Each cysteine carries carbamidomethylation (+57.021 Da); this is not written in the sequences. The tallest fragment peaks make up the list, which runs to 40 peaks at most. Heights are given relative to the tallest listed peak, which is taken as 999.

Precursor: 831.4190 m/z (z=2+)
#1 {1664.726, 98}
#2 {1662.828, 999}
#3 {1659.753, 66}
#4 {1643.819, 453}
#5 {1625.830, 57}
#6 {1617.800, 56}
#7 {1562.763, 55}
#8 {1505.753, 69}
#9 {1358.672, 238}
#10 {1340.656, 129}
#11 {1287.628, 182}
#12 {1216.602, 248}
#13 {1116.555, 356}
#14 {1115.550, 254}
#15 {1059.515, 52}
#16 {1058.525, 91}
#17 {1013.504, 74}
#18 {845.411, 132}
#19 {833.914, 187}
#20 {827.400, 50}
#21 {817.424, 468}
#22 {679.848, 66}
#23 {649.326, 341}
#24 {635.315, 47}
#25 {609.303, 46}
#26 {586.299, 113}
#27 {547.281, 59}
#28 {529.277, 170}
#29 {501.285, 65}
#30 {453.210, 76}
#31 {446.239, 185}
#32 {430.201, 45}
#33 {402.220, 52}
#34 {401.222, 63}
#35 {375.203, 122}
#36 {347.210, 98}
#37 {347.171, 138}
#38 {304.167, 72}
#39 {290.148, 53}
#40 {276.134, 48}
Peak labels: y2 +DR = 290.15, y3 +Y = 453.21, y5 +PV = 649.33, y7 +PA = 817.42, y10 +GTT(-h2o) = 1058.53, y11 +G = 1115.55, y12 +T = 1216.60, y13 +A = 1287.63, y14 +A = 1358.67, y14²⁺ = 679.85, y15 +F = 1505.75, y16 +G = 1562.76, b3 +VGF = 304.17, b4 +A = 375.20, b5 +A = 446.24, b6 +T = 547.28, b10 = 845.41, b12 +PA = 1013.50, y13-H2O²⁺ = 635.32, y14-H2O = 1340.66, b6-H2O = 529.28, b7-H2O = 586.30, b10-H2O = 827.40, a4 = 347.21, internal GFA = 276.13, internal GFAA = 347.17
Possible sequences: {"VGFAATGGTT(-h2o)PAPVYDR": "45%", "VGFAATGGT(-h2o)TPAPVYDR": "45%"}
The peaks do not settle the modification site.
Neutral mass: 1660.823 Da

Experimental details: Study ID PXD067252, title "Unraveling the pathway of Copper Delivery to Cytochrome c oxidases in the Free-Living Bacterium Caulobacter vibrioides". The sample was sourced from Caulobacter vibrioides NA1000. Sample details: strain: NA1000; material: whole cells. The sample was digested using trypsin. Spectra were acquired on timsTOF Pro.